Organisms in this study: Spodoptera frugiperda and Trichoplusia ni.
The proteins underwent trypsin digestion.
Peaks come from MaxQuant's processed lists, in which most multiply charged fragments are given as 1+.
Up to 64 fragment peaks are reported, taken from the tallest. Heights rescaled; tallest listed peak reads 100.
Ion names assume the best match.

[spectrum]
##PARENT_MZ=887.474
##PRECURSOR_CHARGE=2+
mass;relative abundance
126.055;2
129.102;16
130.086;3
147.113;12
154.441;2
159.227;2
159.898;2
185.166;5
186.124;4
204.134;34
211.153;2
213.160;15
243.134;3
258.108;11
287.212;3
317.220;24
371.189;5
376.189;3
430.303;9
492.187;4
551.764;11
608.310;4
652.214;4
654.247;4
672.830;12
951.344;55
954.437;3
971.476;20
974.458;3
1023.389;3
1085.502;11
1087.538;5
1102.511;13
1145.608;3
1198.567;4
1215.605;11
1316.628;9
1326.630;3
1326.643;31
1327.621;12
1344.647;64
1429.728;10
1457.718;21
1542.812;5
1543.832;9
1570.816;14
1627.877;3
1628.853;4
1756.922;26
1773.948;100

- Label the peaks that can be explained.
  147.113	y1
204.134	y2
317.220	y3
430.303	y4
258.108	b2
371.189	b3
971.476	b8
1102.511	b9
551.764	b9(2+)
1215.605	b10
608.310	b10(2+)
1344.647	b11
672.830	b11(2+)
1457.718	b12
1570.816	b13
129.102	y1-H2O
130.086	y1-NH3
186.124	y2-H2O
1627.877	y14-H2O
1628.853	y14-NH3
954.437	b8-NH3
1085.502	b9-NH3
1198.567	b10-NH3
1326.630	b11-H2O
1327.621	b11-NH3
1429.728	a12
1542.812	a13
1773.948	precursor
243.134	int(EI)

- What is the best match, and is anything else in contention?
  QEILSREDMIELLGK, confident

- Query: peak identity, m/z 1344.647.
  That's b11 at m/z 1344.647, in other words the first 11 residues (QEILSREDMIE), charge 1+.

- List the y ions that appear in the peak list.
  y1, y2, y3 and y4.

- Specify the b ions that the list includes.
  b2, b3, b8, b9, b10, b11, b12 and b13.